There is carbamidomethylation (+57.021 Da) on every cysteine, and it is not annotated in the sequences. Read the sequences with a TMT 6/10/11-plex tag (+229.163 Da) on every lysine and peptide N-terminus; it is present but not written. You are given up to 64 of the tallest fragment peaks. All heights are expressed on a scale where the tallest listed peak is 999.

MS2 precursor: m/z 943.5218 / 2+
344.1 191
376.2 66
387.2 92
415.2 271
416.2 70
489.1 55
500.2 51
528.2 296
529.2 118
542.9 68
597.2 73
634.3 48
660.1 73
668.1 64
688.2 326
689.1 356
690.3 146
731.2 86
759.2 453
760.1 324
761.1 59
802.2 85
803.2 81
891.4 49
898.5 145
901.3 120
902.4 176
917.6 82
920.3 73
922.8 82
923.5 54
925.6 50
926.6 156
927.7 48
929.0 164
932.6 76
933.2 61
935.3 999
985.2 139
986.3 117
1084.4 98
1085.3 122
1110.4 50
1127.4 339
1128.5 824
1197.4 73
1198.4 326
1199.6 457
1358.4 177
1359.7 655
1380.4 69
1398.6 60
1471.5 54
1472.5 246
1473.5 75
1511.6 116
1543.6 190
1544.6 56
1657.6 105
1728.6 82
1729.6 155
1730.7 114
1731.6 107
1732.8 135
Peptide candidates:
  NALCAPEVISLINSR: 0.99
Molecular formula: C78[13C]4H141N22[15N]O25S | Calculated monoisotopic mass: 1885.0294 Da | Precursor mass error: -0.2 ppm | Bonds covered: 9 of 14 | Source protein: FAS-associated factor 2 (Faf2, Q3TDN2) | Residues: 191-205 | Neutral mass: 1885.029 Da | Residues whose order the peaks leave open: P6-E7, S10-L11, I12-R15
Peak labels: 935.3 parent-NH3++ | 759.2 b5 | 689.1 y6 | 1127.4 y10 | 1198.4 y11 | 688.2 b4 | 528.2 b3 | 415.2 b2 | 344.1 b1 | 1358.4 y12 | 690.3 y6 isotope | 985.2 b7 | 901.3 y8 | 529.2 b3 isotope | 1084.4 b8 | 387.2 a2 | 731.2 a5 | 802.2 y7 | 660.1 a4 | 1197.4 b9 | 416.2 b2 isotope | 1380.4 b11-NH3 | 489.1 y4 | 1471.5 y13 | 500.2 a3 | 1110.4 y10-NH3

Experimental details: Organism(s): Mus musculus. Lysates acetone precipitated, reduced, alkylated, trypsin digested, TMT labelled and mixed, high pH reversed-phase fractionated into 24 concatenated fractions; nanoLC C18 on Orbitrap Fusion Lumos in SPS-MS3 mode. Protein digestion was performed with trypsin. The technique used to fragment the peptides was CID. MS2 resolution: low (0.5 m/z tolerance).